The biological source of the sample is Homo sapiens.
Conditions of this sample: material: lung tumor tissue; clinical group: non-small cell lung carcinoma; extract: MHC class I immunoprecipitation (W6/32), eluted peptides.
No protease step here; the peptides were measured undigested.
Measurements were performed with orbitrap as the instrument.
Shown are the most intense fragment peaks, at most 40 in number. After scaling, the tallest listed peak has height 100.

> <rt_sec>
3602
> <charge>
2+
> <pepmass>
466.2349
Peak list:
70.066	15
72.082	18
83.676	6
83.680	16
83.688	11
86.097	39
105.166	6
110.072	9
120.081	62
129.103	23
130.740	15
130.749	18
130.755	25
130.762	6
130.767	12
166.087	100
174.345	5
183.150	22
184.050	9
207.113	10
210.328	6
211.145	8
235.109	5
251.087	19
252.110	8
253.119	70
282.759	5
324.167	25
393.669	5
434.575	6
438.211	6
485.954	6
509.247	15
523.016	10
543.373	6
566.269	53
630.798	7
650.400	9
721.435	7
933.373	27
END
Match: SVHNAGISF
P(correct): 0.99
PTMs: none
Formula: C41H62N12O13
Calculated monoisotopic mass: 930.4559 Da
Error: -0.7 ppm
Explained intensity: 56%
Backbone bonds with an ion: 6 of 8
Taxon: Homo sapiens
Precursor neutral mass: 930.455 Da
Order taken from the database: S1-H3
Peak identities: 72.082 -> imm(V); 86.097 -> imm(L/I); 110.072 -> imm(H); 120.081 -> imm(F); 166.087 -> y1; 235.109 -> y2-H2O; 252.110 -> HN internal; 253.119 -> y2; 324.167 -> b3; 438.211 -> b4; 509.247 -> b5; 566.269 -> b6